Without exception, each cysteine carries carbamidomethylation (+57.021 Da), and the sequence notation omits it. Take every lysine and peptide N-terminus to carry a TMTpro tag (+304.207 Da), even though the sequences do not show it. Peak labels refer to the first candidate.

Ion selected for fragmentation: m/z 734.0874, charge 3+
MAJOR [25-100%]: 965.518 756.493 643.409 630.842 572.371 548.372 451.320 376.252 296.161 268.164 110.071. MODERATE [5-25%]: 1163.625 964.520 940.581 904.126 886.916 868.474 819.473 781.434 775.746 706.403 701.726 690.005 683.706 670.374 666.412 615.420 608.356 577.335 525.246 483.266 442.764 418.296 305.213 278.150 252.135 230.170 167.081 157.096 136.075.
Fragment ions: internal PVA = 268.16 | internal PPT-H2O = 278.15 | internal PPT = 296.16 | whole tag = 305.21 | b1 = 376.25 | y1 = 451.32 | y7^2+ = 483.27 | b3 = 572.37 | a4 = 615.42 | y10^2+ = 630.84 | b4 = 643.41 | y4 = 666.41 | b5 = 756.49 | y5 = 781.43 | y6 = 868.47 | b7 = 940.58 | y7 = 965.52 | y9 = 1163.63
Best candidate: APVALPSPPTPSDGGTK (confidence 99%)
Chemical formula: C86[13C]14H164N20[15N]4O30
Monoisotopic mass: 2199.2396 Da
Mass error: +0.3 ppm
Explained intensity: 62%
Cleavages seen: 11 of 16
Protein's organism: Homo sapiens
Termini: one end was not made by the enzyme
Order not shown by the fragments: P2-V3, P6-S7, P9-T10, G14-T16

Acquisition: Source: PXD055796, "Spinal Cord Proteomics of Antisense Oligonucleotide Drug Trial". This one is from Homo sapiens. Post-mortem spinal cord tissue from C9orf72 ALS patients treated with the antisense oligonucleotide BIIB078, untreated C9orf72 ALS cases and controls was profiled by global proteomics to assess target engagement and proteome changes. Samples were TMT-multiplexed in two batches, each fractionated offline by high-pH reversed-phase chromatography. The sample: run type: fraction series; material: spinal cord tissue; extract: high-pH reversed-phase peptide fraction; fraction: 05. Proteins were cut into peptides with trypsin. The peptide ions were fragmented by HCD; the mass spectrometer was Orbitrap Astral.